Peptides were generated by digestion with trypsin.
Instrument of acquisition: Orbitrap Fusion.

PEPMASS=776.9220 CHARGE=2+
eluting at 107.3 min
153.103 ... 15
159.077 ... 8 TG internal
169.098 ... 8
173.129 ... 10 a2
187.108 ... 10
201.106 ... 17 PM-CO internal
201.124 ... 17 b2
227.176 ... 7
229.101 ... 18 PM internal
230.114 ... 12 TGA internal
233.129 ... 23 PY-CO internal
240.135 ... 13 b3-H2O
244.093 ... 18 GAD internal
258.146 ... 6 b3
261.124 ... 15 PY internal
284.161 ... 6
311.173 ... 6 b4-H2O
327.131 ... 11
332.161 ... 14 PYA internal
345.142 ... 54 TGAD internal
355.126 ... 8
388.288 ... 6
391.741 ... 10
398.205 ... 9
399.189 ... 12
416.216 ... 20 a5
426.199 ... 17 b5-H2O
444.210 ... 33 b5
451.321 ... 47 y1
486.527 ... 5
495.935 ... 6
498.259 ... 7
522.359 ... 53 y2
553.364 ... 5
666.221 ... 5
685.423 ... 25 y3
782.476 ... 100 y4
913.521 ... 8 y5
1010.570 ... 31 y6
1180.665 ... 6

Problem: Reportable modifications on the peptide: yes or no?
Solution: Yes, modified as follows: a TMTpro tag on K12.

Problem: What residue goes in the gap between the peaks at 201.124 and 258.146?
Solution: For a gap of 57.022, the match is glycine (G), with residue mass 57.021.

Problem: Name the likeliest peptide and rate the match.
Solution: VTGADVPMPYAK[TMTpro] (confidence 0.99)

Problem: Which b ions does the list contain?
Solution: b2, b3 and b5.

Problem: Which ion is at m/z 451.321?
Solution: The peak at m/z 451.321 belongs to y1, i.e. the last residue (K), charge 1+.

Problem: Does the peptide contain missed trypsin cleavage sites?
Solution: Count: 0.

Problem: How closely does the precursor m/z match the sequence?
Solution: Computed m/z 776.9219, giving +0.2 ppm error.